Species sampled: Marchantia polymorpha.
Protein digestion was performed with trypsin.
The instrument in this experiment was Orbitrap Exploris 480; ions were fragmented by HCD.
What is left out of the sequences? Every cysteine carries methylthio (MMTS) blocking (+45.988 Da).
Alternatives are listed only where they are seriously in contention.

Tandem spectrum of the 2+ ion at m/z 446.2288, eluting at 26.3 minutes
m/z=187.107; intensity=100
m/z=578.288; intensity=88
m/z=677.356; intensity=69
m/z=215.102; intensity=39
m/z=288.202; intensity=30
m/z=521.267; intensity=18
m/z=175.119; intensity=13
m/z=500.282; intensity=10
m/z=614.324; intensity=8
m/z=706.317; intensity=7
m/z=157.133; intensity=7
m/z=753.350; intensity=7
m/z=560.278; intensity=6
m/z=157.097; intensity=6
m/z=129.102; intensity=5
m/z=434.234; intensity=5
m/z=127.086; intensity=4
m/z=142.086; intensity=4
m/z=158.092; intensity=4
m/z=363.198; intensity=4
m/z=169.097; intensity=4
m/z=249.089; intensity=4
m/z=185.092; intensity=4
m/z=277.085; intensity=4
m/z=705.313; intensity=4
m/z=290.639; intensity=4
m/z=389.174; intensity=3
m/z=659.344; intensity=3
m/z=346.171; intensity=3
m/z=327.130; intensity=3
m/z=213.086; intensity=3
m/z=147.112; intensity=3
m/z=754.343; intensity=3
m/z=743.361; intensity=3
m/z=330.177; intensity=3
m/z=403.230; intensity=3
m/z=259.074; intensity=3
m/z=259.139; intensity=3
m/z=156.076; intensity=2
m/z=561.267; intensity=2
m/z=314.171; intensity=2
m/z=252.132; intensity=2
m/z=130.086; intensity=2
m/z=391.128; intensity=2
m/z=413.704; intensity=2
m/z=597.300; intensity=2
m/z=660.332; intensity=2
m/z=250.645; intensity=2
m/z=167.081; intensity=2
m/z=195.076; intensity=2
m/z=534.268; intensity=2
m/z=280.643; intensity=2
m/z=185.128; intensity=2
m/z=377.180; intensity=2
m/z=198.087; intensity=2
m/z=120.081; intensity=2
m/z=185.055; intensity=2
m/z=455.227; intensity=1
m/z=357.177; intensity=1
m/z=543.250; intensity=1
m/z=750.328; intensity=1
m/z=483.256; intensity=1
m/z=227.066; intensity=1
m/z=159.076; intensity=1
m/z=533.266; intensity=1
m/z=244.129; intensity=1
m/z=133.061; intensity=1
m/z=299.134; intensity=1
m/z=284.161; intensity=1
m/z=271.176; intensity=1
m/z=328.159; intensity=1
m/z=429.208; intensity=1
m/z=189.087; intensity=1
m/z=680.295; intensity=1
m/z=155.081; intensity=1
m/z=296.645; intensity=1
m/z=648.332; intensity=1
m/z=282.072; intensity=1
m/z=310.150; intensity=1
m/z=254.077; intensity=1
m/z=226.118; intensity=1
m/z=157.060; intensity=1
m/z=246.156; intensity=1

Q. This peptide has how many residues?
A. Its length is 9 residues.

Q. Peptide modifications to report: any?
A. Nope.

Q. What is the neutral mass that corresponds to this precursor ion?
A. Neutral mass = 2 × (m/z − 1.00728) = 890.443 Da.

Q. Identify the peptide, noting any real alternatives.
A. DVVGSASTR (prob. 99%)

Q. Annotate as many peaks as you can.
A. 129.102 = internal VG-CO; 157.097 = internal VG; 158.092 = y1-NH3; 159.076 = internal SA; 175.119 = y1; 187.107 = a2; 189.087 = internal ST; 215.102 = b2; 226.118 = internal VGS-H2O; 244.129 = internal VGS; 252.132 = y5-H2O²⁺; 259.139 = y2-NH3; 280.643 = y6-H2O²⁺; 314.171 = b3; 330.177 = y7-H2O²⁺; 346.171 = y3-NH3; 363.198 = y3; 434.234 = y4; 521.267 = y5; 560.278 = y6-H2O; 561.267 = y6-NH3; 578.288 = y6; 659.344 = y7-H2O; 660.332 = y7-NH3; 677.356 = y7
Probably mixed in: M[Oxidation]ENPDLR, charge 2, m/z 445.70; its peaks: 277.085 = b2; 288.202 = y2; 391.128 = b3; 403.230 = y3; 500.282 = y4; 614.324 = y5